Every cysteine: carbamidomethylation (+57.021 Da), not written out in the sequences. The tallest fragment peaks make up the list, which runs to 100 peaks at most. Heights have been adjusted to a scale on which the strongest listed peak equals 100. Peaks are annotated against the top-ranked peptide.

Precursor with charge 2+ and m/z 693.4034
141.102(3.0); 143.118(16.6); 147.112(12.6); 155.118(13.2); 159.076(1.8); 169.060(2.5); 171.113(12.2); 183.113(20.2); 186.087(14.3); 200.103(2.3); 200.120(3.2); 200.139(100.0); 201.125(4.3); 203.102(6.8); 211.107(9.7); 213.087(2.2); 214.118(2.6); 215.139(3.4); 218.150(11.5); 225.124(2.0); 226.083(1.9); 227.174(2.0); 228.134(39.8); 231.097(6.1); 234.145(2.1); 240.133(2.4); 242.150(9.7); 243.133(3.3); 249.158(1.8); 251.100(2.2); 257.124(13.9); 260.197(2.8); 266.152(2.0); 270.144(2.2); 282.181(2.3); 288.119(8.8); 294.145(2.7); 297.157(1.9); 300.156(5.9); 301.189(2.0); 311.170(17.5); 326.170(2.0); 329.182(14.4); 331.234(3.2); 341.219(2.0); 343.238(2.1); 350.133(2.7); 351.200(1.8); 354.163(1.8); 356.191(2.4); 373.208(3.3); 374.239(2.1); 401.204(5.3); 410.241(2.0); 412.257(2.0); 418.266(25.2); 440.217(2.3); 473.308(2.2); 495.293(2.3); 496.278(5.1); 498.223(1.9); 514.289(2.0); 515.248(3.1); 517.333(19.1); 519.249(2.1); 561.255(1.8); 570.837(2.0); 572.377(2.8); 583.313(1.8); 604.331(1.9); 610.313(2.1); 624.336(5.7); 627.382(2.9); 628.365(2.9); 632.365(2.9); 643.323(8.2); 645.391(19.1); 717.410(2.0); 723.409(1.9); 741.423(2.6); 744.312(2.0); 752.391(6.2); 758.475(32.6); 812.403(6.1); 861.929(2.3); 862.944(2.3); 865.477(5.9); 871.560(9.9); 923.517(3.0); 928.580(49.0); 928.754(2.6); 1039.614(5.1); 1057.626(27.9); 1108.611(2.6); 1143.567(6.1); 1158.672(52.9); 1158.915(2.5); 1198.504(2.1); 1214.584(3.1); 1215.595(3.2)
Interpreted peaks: 147.112 [y1], 218.150 [y2], 331.234 [y3], 418.266 [y4], 517.333 [y5], 645.391 [y6], 758.475 [y7], 871.560 [y8], 928.580 [y9], 1057.626 [y10], 1158.672 [y11], 228.134 [b2], 329.182 [b3], 515.248 [b5], 201.125 [y2-17], 627.382 [y6-18], 628.365 [y6-17], 1039.614 [y10-18], 570.837 [y11-18(2+)], 211.107 [b2-17], 311.170 [b3-18], 440.217 [b4-18], 498.223 [b5-17], 610.313 [b6-18], 723.409 [b7-18], 200.139 [a2], 301.189 [a3], 203.102 [internal TE-28], 213.087 [internal TE-18], 215.139 [internal LT], 227.174 [internal LL], 231.097 [internal TE], 288.119 [internal TEG], 300.156 [internal EGL], 341.219 [internal LQV], 401.204 [internal LTEG], 412.257 [internal GLLQ]
Assignment: NLTEGLLQVSLAK
Chance of being right: 99%
Alternative assignments: none
Elemental formula: C61H108N16O20; Calculated mass: 1384.7926 Da; Intensity explained: 67%; Cleavages seen: 11 of 12; Protein: General secretion pathway protein GspM (B9G79_10945, A0A1Z3N9D0); Position in protein: 142-154; Protein's organism: Bdellovibrio bacteriovorus; Residues whose order the peaks leave open: N1-L2
Probably mixed in: AVADYIQNYLSK (2+), giving 171.113 [b2], 234.145 [y2], 242.150 [b3], 624.336 [y5], 752.391 [y6], 865.477 [y7], 1143.567 [y9]

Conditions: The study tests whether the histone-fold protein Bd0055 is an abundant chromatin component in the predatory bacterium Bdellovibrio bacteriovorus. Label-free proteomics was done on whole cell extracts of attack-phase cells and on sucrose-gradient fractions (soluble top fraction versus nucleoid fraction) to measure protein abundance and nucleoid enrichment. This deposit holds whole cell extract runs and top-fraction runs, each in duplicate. Proteins were subjected to digestion with trypsin. Fragmentation was carried out by HCD.